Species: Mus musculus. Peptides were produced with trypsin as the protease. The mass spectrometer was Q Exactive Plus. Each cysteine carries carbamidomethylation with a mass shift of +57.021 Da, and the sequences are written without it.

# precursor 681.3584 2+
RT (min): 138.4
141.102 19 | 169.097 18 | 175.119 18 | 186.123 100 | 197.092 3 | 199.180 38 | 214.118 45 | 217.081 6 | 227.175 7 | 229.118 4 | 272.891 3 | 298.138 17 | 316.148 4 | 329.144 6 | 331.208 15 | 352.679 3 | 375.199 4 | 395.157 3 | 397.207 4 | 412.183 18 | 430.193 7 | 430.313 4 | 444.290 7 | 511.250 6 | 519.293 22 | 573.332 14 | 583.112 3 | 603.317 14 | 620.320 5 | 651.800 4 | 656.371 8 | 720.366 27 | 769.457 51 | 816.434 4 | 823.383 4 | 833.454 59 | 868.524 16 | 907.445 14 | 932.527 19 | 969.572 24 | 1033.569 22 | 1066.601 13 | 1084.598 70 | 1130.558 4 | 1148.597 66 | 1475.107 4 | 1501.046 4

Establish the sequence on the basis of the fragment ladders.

The uncharged mass of the precursor at m/z 681.3584 (2+) is 1360.702 Da.

Beginning at water plus a proton (19.018), read the y ions from the C-terminus:
y1 175.119: +156.101 = R
y? 331.208: +156.089 = a gap that fits R, or G + V (order open)
y? 444.290: +113.082 = L/I
y? 573.332: +129.042 = E
y? 720.366: +147.034 = M(+15.99)
y? 833.454: +113.088 = L/I
y? 932.527: +99.073 = V
y? 1033.569: +101.042 = T
y? 1148.597: +115.028 = D
From the last y ion to the whole peptide (MH+): 213.11 = a gap that fits G + R, or N + V (order open)

The b series is read from the N-terminus and starts from a proton (1.007):
b2 214.118: +213.111 = a gap that fits G + R, or N + V (order open)
b3 329.144: +115.026 = D
b4 430.193: +101.049 = T

From these steps alone: <213.111>DTVLM(+15.99)EL<156.089>R. L is written for L/I.

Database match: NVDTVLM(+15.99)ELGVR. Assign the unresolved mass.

213.111 Da is NV, whose residues add up to 213.111.
156.089 Da is GV, whose residues add up to 156.090.
Calculated mass 1360.702 Da; observed 1360.702 Da.

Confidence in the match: 99%
Annotated peaks:
* 186.12 = a2+
* 1084.60 = y10-CH4SO+
* 1148.60 = y10+
* 833.45 = y7+
* 769.46 = y7-CH4SO+
* 214.12 = b2+
* 720.37 = y6+
* 969.57 = y9-CH4SO+
* 1033.57 = y9+
* 932.53 = y8+
* 175.12 = y1+
* 412.18 = b4-H2O+
* 298.14 = internal-VDT-H2O
* 868.52 = y8-CH4SO+
* 331.21 = y3+
* 573.33 = y5+
* 656.37 = y6-CH4SO+
* 444.29 = y4+
* 430.19 = b4+
* 217.08 = internal-DT
* 329.14 = b3+
* 511.25 = b5-H2O+
* 816.43 = y7-NH3+
* 316.15 = internal-VDT
* 197.09 = b2-NH3+